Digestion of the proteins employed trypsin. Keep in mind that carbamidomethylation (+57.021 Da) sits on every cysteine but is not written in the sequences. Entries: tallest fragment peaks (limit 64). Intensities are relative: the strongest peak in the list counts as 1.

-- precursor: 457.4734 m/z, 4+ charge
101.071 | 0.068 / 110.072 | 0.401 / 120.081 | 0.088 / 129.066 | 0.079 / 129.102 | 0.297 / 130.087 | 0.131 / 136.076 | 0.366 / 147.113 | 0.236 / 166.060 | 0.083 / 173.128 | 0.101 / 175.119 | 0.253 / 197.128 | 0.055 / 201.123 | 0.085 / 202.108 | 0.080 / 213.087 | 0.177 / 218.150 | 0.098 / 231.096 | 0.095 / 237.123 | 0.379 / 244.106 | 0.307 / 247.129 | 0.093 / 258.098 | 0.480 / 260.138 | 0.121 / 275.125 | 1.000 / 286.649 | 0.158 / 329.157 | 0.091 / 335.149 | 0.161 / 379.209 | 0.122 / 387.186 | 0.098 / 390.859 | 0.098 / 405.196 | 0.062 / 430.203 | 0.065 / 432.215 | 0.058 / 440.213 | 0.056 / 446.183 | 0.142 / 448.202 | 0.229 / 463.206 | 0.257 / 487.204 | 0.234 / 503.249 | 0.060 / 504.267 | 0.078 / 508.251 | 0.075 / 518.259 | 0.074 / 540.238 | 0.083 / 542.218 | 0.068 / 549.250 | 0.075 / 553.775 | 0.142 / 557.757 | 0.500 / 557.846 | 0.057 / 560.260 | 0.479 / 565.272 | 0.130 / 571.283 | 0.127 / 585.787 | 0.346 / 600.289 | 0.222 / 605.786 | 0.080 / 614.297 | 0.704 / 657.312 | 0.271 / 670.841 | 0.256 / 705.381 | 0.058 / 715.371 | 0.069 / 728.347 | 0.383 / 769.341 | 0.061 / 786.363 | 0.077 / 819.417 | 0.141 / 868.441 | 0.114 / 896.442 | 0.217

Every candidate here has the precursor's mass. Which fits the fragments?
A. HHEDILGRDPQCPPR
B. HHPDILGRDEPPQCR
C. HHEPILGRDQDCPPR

B, that is, HHPDILGRDEPPQCR.

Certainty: 0.99
Fragment ions: b2 = 275.125 | y10++ = 614.297 | y9++ = 557.757 | y4 = 560.260 | immonium H = 110.072 | y12++ = 728.347 | b10++ = 585.787 | b4++ = 244.106 | y5 = 657.312 | y3 = 463.206 | y11++ = 670.841 | y1 = 175.119 | b4 = 487.204 | b5 = 600.289 | internal PD = 213.087 | y2 = 335.149 | y3-NH3 = 446.183 | b10+++ = 390.859 | a2 = 247.129 | y5++ = 329.157 | y10-NH3++ = 605.786 | y6 = 786.363 | y9-NH3++ = 549.250 | y13+++ = 518.259 | immonium Q = 101.071
Likely co-fragmented peptide: SSHETLNVVEEK (3+, m/z 457.90): y1 = 147.113 | y3 = 405.196 | y4 = 504.267 | b5 = 542.218 | b7 = 769.341